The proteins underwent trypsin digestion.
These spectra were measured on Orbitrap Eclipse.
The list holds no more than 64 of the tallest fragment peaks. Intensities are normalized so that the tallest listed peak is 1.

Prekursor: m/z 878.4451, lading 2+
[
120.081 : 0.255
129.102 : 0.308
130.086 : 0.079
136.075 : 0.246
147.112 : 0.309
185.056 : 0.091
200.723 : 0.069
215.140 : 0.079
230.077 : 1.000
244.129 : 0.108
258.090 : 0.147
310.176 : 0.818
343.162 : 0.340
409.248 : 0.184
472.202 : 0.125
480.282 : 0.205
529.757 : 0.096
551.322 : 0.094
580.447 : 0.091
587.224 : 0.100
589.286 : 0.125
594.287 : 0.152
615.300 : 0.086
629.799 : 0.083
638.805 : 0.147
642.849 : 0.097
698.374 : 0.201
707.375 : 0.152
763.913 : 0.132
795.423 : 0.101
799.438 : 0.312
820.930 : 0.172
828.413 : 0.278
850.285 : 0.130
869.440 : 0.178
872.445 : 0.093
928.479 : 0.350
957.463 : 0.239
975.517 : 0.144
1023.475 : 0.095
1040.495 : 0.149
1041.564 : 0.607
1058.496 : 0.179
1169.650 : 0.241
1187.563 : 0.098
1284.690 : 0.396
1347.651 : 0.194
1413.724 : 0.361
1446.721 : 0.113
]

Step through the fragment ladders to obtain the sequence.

Precursor m/z = 878.4451, charge = 2+, neutral mass = 1754.876 Da.

With water plus a proton (19.018) as the starting point, the y ladder from the C-terminus reads:
y1 147.112: +128.094 = K
y2 310.176: +163.064 = Y
y3 409.248: +99.072 = V
y4 480.282: +71.034 = A
y5 551.322: +71.040 = A
y6 698.374: +147.052 = F
y7 799.438: +101.064 = T
y8 928.479: +129.041 = E
y9 1041.564: +113.085 = L/I
y10 1169.650: +128.086 = K
y11 1284.690: +115.040 = D
y12 1413.724: +129.034 = E
Taking the last y ion from MH+ leaves 342.16 = residues not identified by this step

With a proton (1.007) as the starting point, the b ladder from the N-terminus reads:
b2 230.077: +229.070 = tentatively D + N, order unknown
b3 343.162: +113.085 = L/I
b4 472.202: +129.040 = E
b5 587.224: +115.022 = D
b7 828.413: +241.189 = tentatively K + L/I, order unknown
b8 957.463: +129.050 = E
b9 1058.496: +101.033 = T
b ion 1347.651: +289.155 = residues not identified by this step
b ion 1446.721: +99.070 = V
From the final b ion to the whole peptide (MH+ minus water): 291.15 = tentatively K + Y, order unknown

What the steps support is <gap 229.070>LEDKLETFAAVYK; they leave the rest open. Mass does not tell L from I, so L stands for either.

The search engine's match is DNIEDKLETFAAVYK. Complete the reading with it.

229.070 Da is DN, whose residues add up to 229.070.
The whole peptide comes to 1754.873 Da, against 1754.876 measured.

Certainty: confident
Annotation:
* 120.081 = Imm-F
* 129.102 = y1-H2O
* 130.086 = y1-NH3
* 136.075 = Imm-Y
* 147.112 = y1
* 230.077 = b2
* 244.129 = internal DK
* 310.176 = y2
* 343.162 = b3
* 409.248 = y3
* 472.202 = b4
* 480.282 = y4
* 529.757 = b9²⁺
* 551.322 = y5
* 587.224 = b5
* 594.287 = b10-H2O²⁺
* 629.799 = b11-H2O²⁺
* 638.805 = b11²⁺
* 642.849 = y11²⁺
* 698.374 = y6
* 707.375 = y12²⁺
* 763.913 = y13²⁺
* 799.438 = y7
* 820.930 = y14²⁺
* 828.413 = b7
* 869.440 = p-H2O²⁺
* 928.479 = y8
* 957.463 = b8
* 1040.495 = b9-H2O
* 1041.564 = y9
* 1058.496 = b9
* 1169.650 = y10
* 1187.563 = b10-H2O
* 1284.690 = y11
* 1347.651 = b12
* 1413.724 = y12
* 1446.721 = b13